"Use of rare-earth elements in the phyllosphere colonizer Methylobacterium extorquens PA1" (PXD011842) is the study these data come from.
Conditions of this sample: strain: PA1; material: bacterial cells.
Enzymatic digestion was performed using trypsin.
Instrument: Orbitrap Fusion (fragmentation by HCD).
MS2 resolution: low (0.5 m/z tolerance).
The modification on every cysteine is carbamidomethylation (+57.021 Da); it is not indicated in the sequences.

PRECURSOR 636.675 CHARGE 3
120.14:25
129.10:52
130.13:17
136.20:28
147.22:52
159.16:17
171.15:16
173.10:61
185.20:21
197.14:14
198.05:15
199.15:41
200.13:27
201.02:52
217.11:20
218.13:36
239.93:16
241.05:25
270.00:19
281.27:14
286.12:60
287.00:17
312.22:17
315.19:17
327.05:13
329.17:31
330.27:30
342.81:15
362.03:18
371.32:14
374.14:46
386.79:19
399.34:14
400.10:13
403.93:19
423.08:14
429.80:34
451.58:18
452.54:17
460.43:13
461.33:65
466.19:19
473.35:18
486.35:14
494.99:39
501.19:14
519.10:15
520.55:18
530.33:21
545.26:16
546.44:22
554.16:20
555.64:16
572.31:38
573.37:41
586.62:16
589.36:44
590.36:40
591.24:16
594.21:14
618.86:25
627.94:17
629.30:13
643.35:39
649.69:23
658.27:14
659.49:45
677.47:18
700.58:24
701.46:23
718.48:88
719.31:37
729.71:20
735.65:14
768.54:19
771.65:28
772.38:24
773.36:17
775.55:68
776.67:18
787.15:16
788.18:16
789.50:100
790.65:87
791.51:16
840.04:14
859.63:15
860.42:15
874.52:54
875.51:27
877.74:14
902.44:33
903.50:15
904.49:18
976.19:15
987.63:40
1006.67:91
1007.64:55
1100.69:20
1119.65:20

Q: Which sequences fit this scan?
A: KAYNLSLSELAEQSGVAK [0.99]

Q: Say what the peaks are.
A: 129.10 y1-H2O, 136.20 Y immonium, 147.22 y1, 218.13 y2, 461.33 y5, 494.99 b9-H2O 2+, 573.37 b5-NH3, 589.36 y6, 677.47 b6, 718.48 y7, 719.31 y7 iso1, 789.50 y8, 902.44 y9, 903.50 y9 iso1, 1006.67 b9, 1007.64 b9 iso1, 1119.65 b10

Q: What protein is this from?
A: Helix-turn-helix transcriptional regulator (BK022_13645, A0A1S1P4R0), residues 36 to 53.

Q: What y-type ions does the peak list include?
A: y1, y2, y5, y6, y7, y8 and y9.

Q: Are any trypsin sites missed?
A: Total missed: 1 (after K1).